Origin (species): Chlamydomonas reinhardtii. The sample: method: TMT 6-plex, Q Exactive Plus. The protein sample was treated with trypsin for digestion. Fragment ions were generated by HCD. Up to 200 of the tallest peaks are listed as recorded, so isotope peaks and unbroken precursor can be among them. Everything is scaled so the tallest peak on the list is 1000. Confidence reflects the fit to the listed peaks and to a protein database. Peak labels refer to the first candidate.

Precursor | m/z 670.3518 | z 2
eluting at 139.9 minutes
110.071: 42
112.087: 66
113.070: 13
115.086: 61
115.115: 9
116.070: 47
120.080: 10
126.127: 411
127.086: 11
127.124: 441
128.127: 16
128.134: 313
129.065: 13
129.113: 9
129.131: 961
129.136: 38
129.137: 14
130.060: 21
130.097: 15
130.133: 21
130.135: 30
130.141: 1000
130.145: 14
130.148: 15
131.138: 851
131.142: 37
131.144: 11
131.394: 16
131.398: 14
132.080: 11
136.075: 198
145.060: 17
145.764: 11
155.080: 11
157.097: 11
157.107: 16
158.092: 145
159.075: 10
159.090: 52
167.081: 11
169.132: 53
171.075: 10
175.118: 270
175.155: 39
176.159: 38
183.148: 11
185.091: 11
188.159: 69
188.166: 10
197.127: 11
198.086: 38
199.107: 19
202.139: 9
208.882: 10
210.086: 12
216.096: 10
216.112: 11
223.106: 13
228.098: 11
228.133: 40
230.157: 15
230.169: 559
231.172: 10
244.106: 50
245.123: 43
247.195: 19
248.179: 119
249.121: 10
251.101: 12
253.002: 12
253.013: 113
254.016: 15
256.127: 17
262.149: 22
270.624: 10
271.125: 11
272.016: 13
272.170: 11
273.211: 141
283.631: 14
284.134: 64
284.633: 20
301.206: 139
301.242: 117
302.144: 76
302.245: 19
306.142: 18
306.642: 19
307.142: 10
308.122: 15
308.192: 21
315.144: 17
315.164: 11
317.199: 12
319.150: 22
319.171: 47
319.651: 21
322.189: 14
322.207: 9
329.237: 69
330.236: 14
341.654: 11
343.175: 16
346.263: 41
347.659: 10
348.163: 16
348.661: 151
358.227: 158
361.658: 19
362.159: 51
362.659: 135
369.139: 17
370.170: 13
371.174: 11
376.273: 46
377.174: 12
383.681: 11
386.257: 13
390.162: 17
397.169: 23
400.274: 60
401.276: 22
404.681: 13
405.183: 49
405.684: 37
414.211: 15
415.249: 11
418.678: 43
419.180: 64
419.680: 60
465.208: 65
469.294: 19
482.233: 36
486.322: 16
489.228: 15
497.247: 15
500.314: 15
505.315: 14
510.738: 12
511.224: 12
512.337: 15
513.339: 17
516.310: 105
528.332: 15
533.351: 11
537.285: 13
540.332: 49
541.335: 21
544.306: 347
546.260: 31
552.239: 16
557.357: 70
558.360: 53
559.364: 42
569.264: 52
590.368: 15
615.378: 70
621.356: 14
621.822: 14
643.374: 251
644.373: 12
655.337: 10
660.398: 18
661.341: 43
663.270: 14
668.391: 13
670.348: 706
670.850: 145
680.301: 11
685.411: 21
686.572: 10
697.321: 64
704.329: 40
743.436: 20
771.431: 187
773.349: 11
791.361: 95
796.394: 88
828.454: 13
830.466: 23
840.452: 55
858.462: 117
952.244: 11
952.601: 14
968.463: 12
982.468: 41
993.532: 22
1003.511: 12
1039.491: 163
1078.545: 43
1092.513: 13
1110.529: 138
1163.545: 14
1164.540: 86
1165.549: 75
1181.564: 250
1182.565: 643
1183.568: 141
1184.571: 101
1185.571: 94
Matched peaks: 175.118 [y1], 262.149 [y2], 319.171 [y3], 482.233 [y4], 569.264 [y5], 697.321 [y6], 796.394 [y7], 982.468 [y8], 1039.491 [y9], 301.206 [b1], 358.227 [b2], 544.306 [b3], 643.374 [b4], 771.431 [b5], 858.462 [b6], 1078.545 [b8], 157.107 [y1-H2O], 158.092 [y1-NH3], 245.123 [y2-NH3], 302.144 [y3-NH3], 465.208 [y4-NH3], 552.239 [y5-NH3], 680.301 [y6-NH3], 840.452 [b6-H2O], 1003.511 [b7-H2O], 273.211 [a1], 330.236 [a2], 516.310 [a3], 615.378 [a4], 743.436 [a5], 830.466 [a6], 661.341 [prec-H2O++], 670.348 [prec++], 145.060 [GS internal], 198.086 [QS-H2O internal], 216.096 [QS internal], 216.112 [GW-CO internal], 223.106 [SY-CO internal], 228.133 [VQ internal], 244.106 [GW internal], 251.101 [SY internal], 308.122 [SYG internal], 315.164 [VQS internal], 343.175 [GWV internal], 414.211 [WVQ internal], 112.087 [R-NH3 immonium], 129.113 [R immonium], 136.075 [Y immonium], 159.090 [W immonium], 230.169 [intact tag], 126.127 [tag reporter], 127.124 [tag reporter], 128.127 [tag reporter], 128.134 [tag reporter], 129.131 [tag reporter], 129.136 [tag reporter], 129.137 [tag reporter], 130.133 [tag reporter], 130.135 [tag reporter], 130.141 [tag reporter], 130.145 [tag reporter], 130.148 [tag reporter], 131.138 [tag reporter], 131.142 [tag reporter], 131.144 [tag reporter], 231.172 [intact tag M+1], 644.373 [b4 M+1], 670.850 [prec++ M+1]
Call: (tmt)-AGWVQSYGSR (99%)
Mods: a TMT 6/10/11-plex tag on the N-terminus | Molecular formula: C57[13C]4H91N16[15N]O17 | Error: +0.5 ppm | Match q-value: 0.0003 | Order taken from the database: none